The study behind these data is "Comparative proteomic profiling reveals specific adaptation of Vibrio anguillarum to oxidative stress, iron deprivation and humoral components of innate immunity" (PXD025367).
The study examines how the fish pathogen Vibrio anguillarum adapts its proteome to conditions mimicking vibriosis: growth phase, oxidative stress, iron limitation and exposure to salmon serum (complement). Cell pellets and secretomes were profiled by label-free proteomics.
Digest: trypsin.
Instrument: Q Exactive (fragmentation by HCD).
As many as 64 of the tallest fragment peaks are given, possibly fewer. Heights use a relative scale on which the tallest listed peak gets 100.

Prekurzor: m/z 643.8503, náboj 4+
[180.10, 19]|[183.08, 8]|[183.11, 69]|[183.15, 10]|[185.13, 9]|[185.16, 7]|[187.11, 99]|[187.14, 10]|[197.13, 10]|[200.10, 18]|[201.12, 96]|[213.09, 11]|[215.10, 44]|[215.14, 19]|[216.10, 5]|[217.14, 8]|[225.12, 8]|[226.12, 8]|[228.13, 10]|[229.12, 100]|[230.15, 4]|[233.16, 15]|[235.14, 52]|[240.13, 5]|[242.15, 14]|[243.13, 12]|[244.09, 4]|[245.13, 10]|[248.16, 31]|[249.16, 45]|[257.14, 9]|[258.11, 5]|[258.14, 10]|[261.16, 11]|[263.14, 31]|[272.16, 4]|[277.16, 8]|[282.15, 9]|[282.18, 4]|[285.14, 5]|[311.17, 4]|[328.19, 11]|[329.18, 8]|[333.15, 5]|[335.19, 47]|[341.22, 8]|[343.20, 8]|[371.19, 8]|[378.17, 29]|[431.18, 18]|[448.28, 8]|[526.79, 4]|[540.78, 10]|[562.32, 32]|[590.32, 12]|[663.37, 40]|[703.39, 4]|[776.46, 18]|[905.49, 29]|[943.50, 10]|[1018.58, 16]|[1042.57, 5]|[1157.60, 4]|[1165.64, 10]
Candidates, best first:
1. IDVYINERPGIHFLEITGGLSTK (confident)
Modified residues: none
Precursor mass error: +0.9 ppm
Matched intensity: 43%
Bond coverage: 12 of 22
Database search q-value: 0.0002
Neutral mass: 2571.372 Da
Order not shown by the fragments: I1-D2, Y4-G10, I11-H12, T22-K23
Assignments: 229.12 is b2; 201.12 is a2; 335.19 is y3; 663.37 is y7; 562.32 is y6; 248.16 is y2; 378.17 is internal DVY; 905.49 is y9; 776.46 is y8; 1018.58 is y10; 328.19 is b3; 1165.64 is y11; 258.14 is internal GLS; 228.13 is internal GGL; 329.18 is internal ITGG; 448.28 is y4; 216.10 is internal TGG; 240.13 is internal GLS-18; 272.16 is internal ITG; 1157.60 is b10; 230.15 is y2-18